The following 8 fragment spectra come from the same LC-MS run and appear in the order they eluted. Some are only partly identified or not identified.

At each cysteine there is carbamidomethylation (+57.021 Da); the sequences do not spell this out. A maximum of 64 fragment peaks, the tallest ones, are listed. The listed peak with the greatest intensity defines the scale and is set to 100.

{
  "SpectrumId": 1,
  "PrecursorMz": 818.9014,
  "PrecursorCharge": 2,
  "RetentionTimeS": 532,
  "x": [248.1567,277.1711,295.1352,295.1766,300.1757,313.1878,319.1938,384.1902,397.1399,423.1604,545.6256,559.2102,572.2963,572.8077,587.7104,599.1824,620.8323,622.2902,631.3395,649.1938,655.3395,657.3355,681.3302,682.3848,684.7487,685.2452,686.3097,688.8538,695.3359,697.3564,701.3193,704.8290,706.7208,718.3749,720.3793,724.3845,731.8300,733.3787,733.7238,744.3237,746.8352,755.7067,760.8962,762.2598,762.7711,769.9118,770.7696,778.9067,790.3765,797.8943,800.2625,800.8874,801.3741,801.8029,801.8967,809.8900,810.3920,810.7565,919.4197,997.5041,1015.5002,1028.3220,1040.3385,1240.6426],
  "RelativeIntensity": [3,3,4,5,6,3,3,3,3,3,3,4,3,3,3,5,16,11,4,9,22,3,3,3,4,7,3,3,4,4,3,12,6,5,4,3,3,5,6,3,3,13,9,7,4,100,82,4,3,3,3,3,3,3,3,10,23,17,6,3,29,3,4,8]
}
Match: TKS[Phospho]PKPAESPQSATK
Posterior probability: 0.95
Molecular formula: C66H114N19O27P
Neutral mass: 1635.788 Da
Residues whose order the peaks leave open: T1-S3, P6-A7, P10-S12, T14-K15
Fragment assignments: 248.16 = y2; 319.19 = y3; 397.14 = b3; 572.30 = y11^2+; 620.83 = y12^2+; 622.29 = b5; 631.34 = y6; 655.34 = y13-H3PO4^2+; 686.31 = b13-H2O^2+; 695.34 = b13^2+; 701.32 = b6-H2O; 718.37 = y7; 769.91 = p-H3PO4^2+; 790.38 = b7; 809.89 = p-H2O^2+; 810.39 = p-NH3^2+; 919.42 = b8; 997.50 = y10-H2O; 1015.50 = y10; 1240.64 = y12

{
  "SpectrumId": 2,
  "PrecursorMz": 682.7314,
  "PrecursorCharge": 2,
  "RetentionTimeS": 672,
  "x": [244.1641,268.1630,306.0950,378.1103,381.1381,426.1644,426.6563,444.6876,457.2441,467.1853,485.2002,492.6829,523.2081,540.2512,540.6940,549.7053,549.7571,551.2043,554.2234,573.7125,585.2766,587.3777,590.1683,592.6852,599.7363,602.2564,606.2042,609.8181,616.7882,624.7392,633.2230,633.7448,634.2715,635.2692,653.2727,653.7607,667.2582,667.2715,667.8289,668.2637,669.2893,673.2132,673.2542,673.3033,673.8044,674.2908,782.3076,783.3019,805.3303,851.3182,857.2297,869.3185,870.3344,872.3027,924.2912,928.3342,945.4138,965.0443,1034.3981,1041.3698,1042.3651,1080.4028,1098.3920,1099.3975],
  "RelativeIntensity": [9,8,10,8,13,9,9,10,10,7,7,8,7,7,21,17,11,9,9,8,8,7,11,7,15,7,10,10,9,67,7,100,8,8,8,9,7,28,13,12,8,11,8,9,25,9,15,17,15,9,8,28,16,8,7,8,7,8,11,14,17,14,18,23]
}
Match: S[Phospho]VGGDSDTEDM[Oxidation]R
Posterior probability: 0.98
Molecular formula: C47H78N15O28PS
Neutral mass: 1363.448 Da
Residues whose order the peaks leave open: S1-V2, T8-R12
Fragment assignments: 426.16 = y7-H2O^2+; 426.66 = y7-NH3^2+; 485.20 = b6-H3PO4; 492.68 = y8^2+; 540.69 = y10-H2O^2+; 549.71 = y10^2+; 633.74 = p-H3PO4^2+; 667.27 = y5; 782.31 = y6; 805.33 = y7-CH4SO; 851.32 = y7-H2O; 869.32 = y7; 1034.40 = y10-CH4SO; 1041.37 = y9; 1042.37 = y9 iso1; 1080.40 = y10-H2O; 1098.39 = y10; 1099.40 = y10 iso1

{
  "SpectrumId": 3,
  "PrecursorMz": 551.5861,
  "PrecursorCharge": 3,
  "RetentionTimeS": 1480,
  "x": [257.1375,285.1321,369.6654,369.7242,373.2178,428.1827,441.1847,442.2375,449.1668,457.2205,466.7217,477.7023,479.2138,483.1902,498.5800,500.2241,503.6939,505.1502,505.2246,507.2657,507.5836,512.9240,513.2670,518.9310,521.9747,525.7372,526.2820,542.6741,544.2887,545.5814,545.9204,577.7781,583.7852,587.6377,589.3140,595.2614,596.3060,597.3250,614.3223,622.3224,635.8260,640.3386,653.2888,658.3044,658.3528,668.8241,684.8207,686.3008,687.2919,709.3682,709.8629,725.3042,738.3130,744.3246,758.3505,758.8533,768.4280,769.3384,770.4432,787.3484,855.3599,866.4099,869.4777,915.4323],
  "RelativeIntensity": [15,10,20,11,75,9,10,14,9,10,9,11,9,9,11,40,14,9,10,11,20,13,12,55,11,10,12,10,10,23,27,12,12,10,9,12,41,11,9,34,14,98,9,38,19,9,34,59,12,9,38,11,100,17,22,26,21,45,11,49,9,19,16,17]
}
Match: HFTNWTKPTS[Phospho]PTR
Posterior probability: 0.98
Molecular formula: C71H106N21O23P
Neutral mass: 1651.736 Da
Residues whose order the peaks leave open: T3-N4, P8-S10, P11-R13
Fragment assignments: 257.14 = a2; 285.13 = b2; 369.67 = y6^2+; 373.22 = y3; 442.24 = y4-H3PO4; 483.19 = b4-NH3; 500.22 = b4; 518.93 = p-H3PO4^3+; 545.58 = p-H2O^3+; 545.92 = p-NH3^3+; 635.83 = y11-H3PO4^2+; 640.34 = y6-H3PO4; 658.30 = a5; 684.82 = y11^2+; 686.30 = b5; 709.37 = y12-H3PO4^2+; 738.31 = y6; 758.35 = y12^2+; 758.85 = y12^2+ iso1; 768.43 = y7-H3PO4; 769.34 = b6-H2O; 787.35 = b6; 866.41 = y7; 869.48 = y8-H3PO4; 915.43 = b7

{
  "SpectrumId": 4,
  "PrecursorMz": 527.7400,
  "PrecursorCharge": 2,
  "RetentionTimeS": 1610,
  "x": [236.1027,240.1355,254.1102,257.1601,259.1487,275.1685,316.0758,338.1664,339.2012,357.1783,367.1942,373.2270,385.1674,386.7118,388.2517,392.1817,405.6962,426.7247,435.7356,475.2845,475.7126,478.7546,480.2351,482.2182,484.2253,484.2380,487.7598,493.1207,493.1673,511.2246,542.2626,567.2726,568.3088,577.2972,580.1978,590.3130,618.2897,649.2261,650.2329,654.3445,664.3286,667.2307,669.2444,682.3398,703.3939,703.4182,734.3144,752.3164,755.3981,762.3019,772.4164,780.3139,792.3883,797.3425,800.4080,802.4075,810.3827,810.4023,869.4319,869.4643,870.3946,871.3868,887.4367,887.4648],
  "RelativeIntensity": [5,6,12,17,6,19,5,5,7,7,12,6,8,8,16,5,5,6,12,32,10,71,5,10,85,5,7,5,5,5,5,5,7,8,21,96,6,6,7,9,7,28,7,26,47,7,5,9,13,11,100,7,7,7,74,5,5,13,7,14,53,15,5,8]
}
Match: SPS[Phospho]IDSIQK
Posterior probability: 0.99
Molecular formula: C41H72N11O19P
Neutral mass: 1053.465 Da
Residues whose order the peaks leave open: Q8-K9
Fragment assignments: 254.11 = b3-H3PO4; 257.16 = y2-H2O; 275.17 = y2; 367.19 = b4-H3PO4; 386.71 = y7-H3PO4^2+; 388.25 = y3; 475.28 = y4; 475.71 = y8-NH3^2+; 478.75 = p-H3PO4^2+; 482.22 = b5-H3PO4; 484.23 = y8^2+; 493.17 = internal PS[Phospho]ID; 580.20 = b5; 590.31 = y5; 649.23 = b6-H2O; 667.23 = b6; 682.34 = b7-H3PO4; 703.39 = y6; 752.32 = a7; 762.30 = b7-H2O; 772.42 = y7-H3PO4; 780.31 = b7; 810.40 = b8-H3PO4; 869.46 = y8-H3PO4; 870.39 = y7

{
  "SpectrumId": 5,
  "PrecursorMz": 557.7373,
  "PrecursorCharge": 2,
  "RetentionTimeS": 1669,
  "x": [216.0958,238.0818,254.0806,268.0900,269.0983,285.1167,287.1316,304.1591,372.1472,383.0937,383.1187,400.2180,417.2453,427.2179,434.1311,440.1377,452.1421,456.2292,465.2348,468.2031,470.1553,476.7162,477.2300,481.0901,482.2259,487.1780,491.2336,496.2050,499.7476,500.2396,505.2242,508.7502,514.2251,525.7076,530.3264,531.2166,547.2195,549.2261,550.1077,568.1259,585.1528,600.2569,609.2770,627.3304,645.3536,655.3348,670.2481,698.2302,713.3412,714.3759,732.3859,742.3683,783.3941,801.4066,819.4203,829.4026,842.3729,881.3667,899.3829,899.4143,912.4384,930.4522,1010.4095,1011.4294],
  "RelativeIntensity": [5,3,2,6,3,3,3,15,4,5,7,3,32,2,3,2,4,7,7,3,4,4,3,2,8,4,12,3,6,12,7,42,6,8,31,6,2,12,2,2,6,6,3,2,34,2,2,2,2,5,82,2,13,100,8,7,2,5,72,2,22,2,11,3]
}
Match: SQS[Phospho]SDLLER
Posterior probability: 0.99
Molecular formula: C41H72N13O21P
Neutral mass: 1113.460 Da
Residues whose order the peaks leave open: E8-R9
Fragment assignments: 216.10 = b2; 285.12 = b3-H3PO4; 287.13 = y2-NH3; 304.16 = y2; 372.15 = b4-H3PO4; 383.09 = b3; 400.22 = y3-NH3; 417.25 = y3; 465.23 = y8-H3PO4^2+; 487.18 = b5-H3PO4; 505.22 = y8-H2O^2+; 508.75 = p-H3PO4^2+; 514.23 = y8^2+; 530.33 = y4; 549.23 = p-NH3^2+; 568.13 = b5-NH3; 585.15 = b5; 600.26 = b6-H3PO4; 645.35 = y5; 698.23 = b6; 713.34 = b7-H3PO4; 714.38 = y6-H2O; 732.39 = y6; 801.41 = y7-H3PO4; 881.37 = y7-H2O; 899.38 = y7; 1010.41 = y8-NH3

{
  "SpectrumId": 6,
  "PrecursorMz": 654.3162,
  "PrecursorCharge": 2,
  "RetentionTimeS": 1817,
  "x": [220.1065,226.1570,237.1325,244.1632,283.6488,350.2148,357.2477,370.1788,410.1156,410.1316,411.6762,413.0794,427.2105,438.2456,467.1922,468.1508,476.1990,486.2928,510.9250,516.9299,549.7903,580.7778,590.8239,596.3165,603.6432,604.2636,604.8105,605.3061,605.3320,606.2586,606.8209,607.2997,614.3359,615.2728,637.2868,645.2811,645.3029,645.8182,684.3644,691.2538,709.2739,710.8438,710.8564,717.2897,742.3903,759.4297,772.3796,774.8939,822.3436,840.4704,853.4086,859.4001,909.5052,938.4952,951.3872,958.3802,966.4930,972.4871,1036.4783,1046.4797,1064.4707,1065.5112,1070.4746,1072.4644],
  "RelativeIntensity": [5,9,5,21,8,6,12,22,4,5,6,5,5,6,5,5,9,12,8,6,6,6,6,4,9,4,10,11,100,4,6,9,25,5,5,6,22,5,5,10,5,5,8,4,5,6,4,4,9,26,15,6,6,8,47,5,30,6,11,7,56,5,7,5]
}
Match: RGSS[Phospho]PGSLEIPK
Posterior probability: 0.85
Close rivals: RGS[Phospho]SPGSLEIPK 0.15
Molecular formula: C52H91N16O21P
Neutral mass: 1306.618 Da
Residues whose order the peaks leave open: R1-S4, P5-S7, P11-K12
Fragment assignments (top candidate): 244.16 = y2; 357.25 = y3; 370.18 = b4-H3PO4; 411.68 = b8^2+; 427.21 = b9-H3PO4^2+; 467.19 = b9-H2O^2+; 468.15 = b4; 476.20 = b9^2+; 486.29 = y4; 605.33 = p-H3PO4^2+; 645.30 = p-H2O^2+; 691.25 = b7-H2O; 709.27 = b7; 822.34 = b8; 840.47 = y8; 853.41 = b9-H3PO4; 909.51 = y9-H3PO4; 951.39 = b9; 966.49 = b10-H3PO4; 1036.48 = a10; 1046.48 = b10-H2O; 1064.47 = b10

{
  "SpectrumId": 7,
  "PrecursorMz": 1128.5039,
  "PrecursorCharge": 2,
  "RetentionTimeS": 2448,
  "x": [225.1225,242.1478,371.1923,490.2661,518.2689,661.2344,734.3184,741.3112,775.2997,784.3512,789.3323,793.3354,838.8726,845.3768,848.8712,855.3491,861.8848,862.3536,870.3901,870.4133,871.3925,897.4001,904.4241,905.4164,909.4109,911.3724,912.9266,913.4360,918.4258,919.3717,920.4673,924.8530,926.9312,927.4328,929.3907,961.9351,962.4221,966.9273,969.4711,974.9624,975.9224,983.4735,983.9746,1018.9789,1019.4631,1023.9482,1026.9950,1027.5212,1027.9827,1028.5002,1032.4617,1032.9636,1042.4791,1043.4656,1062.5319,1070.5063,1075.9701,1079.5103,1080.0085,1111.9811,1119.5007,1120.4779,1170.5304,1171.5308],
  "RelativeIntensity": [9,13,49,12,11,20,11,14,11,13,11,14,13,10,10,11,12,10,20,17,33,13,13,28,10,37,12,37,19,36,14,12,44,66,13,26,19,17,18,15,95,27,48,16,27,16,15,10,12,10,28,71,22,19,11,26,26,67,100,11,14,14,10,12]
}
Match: IQEFCNLHQS[Phospho]KEENLISS
Posterior probability: 0.99
Molecular formula: C92H147N26O36PS
Neutral mass: 2254.993 Da
Residues whose order the peaks leave open: I1-Q2, C5-L7, S10-E13
Fragment assignments: 225.12 = b2-NH3; 242.15 = b2; 371.19 = b3; 490.27 = a4; 518.27 = b4; 775.30 = b6-NH3; 789.33 = b12-NH3^2+; 862.35 = b13^2+; 870.39 = b14-H3PO4^2+; 905.42 = b7; 919.37 = b14^2+; 926.93 = b15-H3PO4^2+; 927.43 = b15-H3PO4^2+ iso1; 966.93 = b15-H2O^2+; 975.92 = b15^2+; 983.47 = b16-H3PO4^2+; 983.97 = b16-H3PO4^2+ iso1; 1023.95 = b16-NH3^2+; 1027.00 = b17-H3PO4^2+; 1032.46 = b16^2+; 1042.48 = b8; 1075.97 = b17^2+; 1079.51 = p-H3PO4^2+; 1080.01 = p-H3PO4^2+ iso1; 1119.50 = p-H2O^2+; 1170.53 = b9; 1171.53 = b9 iso1

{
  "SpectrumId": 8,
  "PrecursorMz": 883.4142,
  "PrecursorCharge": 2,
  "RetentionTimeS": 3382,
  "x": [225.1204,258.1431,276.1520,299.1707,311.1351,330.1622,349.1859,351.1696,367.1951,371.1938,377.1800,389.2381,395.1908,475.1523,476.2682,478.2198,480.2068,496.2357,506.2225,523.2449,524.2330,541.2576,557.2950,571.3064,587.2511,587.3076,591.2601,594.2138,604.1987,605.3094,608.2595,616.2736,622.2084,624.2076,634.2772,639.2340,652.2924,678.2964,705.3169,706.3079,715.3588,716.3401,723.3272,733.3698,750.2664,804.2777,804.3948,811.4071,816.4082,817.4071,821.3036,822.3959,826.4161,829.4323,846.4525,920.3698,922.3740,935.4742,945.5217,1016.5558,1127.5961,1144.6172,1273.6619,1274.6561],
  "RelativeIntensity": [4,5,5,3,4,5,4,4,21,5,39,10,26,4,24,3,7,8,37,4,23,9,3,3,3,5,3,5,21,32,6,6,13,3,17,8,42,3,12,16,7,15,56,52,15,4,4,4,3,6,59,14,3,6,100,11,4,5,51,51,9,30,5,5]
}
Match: [Gln->pyro-Glu]-QLS[Phospho]TEQAVLQESLEK
Posterior probability: 0.60
Close rivals: [Gln->pyro-Glu]-QLST[Phospho]EQAVLQESLEK 0.35
Neutral mass: 1764.814 Da
Fragment assignments (top candidate): 225.12 = b2; 258.14 = y2-H2O; 276.15 = y2; 299.17 = internal QAV; 330.16 = internal ESL; 389.24 = y3; 395.19 = b4-H3PO4; 475.15 = b4-H2O; 476.27 = y4; 524.23 = b5-H3PO4; 587.31 = y5-H2O; 594.21 = a5; 604.20 = b5-H2O; 605.31 = y5; 622.21 = b5; 652.29 = b6-H3PO4; 715.36 = y6-H2O; 716.34 = y6-NH3; 723.33 = b7-H3PO4; 733.37 = y6; 750.27 = b6; 804.28 = b7-NH3; 821.30 = b7; 822.40 = b8-H3PO4; 829.43 = y7-NH3; 846.45 = y7; 920.37 = b8; 935.47 = b9-H3PO4; 945.52 = y8; 1016.56 = y9; 1127.60 = y10-NH3; 1144.62 = y10; 1273.66 = y11; 1274.66 = y11 iso1

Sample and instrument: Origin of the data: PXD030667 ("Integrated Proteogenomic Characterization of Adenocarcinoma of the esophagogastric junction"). The sample originates from Homo sapiens. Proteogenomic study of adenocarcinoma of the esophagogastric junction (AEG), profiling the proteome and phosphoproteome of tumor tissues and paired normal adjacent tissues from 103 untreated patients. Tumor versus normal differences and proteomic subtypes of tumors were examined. The proteins were cleaved with trypsin. Mass spectrometer used: autoflex.